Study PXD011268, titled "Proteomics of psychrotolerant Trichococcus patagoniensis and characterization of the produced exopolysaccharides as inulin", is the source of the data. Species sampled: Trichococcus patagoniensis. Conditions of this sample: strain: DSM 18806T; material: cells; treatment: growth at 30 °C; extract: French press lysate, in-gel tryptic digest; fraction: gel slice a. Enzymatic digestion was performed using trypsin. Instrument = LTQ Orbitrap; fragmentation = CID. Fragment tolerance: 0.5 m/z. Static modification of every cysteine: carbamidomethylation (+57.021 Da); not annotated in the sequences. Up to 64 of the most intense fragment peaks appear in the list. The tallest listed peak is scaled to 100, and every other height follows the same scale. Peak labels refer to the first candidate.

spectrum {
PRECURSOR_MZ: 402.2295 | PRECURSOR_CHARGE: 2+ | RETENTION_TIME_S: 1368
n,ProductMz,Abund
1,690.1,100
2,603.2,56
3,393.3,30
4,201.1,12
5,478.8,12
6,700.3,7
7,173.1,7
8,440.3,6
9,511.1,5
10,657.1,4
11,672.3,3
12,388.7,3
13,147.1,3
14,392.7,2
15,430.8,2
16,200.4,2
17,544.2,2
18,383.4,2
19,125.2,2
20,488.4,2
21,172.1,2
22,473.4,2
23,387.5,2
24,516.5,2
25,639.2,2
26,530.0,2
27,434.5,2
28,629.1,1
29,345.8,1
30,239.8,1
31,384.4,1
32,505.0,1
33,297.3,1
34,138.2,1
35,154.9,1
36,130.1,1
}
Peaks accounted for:
m/z 147.1: y1
m/z 488.4: y4
m/z 603.2: y5
m/z 690.1: y6
m/z 201.1: b2
m/z 544.2: b5
m/z 657.1: b6
m/z 672.3: y6-H2O
m/z 173.1: a2
m/z 393.3: prec-H2O++
Interpretation: ISDDILK
Reliability: 99%
PTMs: none
Calculated monoisotopic mass: 802.4436 Da
Protein match: Isoleucine--tRNA ligase (ileS, A0A2T5IR36)
Position in protein: 631-637
Organism: Trichococcus patagoniensis
Measured neutral mass: 802.444 Da
Order taken from the database: D4-I5